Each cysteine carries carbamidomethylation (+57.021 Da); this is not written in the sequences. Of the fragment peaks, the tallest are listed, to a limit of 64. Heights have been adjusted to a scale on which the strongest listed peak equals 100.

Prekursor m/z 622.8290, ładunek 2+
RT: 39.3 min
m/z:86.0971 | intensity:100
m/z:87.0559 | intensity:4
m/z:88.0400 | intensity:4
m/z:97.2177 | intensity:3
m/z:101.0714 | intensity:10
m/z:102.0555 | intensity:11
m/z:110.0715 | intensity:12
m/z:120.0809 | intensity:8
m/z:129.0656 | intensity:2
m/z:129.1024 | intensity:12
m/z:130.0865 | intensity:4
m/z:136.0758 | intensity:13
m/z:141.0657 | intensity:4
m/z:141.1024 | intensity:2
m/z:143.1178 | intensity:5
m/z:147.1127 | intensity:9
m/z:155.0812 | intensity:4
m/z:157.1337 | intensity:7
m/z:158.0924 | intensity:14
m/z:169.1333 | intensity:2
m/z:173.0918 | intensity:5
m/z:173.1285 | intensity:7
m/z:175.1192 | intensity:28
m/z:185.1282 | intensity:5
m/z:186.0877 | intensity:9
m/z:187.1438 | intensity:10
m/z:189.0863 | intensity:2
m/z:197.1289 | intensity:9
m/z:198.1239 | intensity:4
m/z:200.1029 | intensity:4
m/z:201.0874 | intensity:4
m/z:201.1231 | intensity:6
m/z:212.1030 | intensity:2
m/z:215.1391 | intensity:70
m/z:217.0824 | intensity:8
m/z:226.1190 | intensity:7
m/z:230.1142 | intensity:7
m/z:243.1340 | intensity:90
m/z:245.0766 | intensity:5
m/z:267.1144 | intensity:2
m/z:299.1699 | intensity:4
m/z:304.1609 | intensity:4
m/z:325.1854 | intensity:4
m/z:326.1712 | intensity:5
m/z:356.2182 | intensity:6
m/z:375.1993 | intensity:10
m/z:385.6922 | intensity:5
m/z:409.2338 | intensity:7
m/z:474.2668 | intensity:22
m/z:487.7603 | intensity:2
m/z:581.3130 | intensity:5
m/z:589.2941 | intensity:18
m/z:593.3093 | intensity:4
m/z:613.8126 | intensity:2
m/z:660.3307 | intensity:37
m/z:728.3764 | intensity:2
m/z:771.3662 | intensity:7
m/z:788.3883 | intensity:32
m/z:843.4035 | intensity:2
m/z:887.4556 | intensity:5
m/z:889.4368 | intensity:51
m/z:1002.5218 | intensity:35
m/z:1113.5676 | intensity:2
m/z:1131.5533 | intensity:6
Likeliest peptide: LELTQADVAER (99%)
Monoisotopic mass: 1243.6408 Da
Error: +2.1 ppm
Cleavages seen: 10 of 10
Measured neutral mass: 1243.643 Da
Order not fixed by the main ion series: none
Annotated peaks:
m/z 175.12: y1
m/z 304.16: y2
m/z 375.20: y3
m/z 474.27: y4
m/z 589.29: y5
m/z 660.33: y6
m/z 788.39: y7
m/z 889.44: y8
m/z 1002.52: y9
m/z 1131.55: y10
m/z 243.13: b2
m/z 356.22: b3
m/z 158.09: y1-NH3
m/z 771.37: y7-NH3
m/z 385.69: y7-H2O^2
m/z 215.14: a2
m/z 173.09: internal AE-CO
m/z 200.10: internal QA
m/z 201.09: internal AE
m/z 212.10: internal TQ-H2O
m/z 230.11: internal TQ
m/z 86.10: immonium L/I
m/z 88.04: immonium D
m/z 101.07: immonium Q
m/z 102.06: immonium E

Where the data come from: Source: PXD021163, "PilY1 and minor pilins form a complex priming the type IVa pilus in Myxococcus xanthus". The sample originates from Myxococcus xanthus DK 1622. The sample: strain: DK1622 derivative. Proteins were proteolysed with trypsin. The data come from Q Exactive.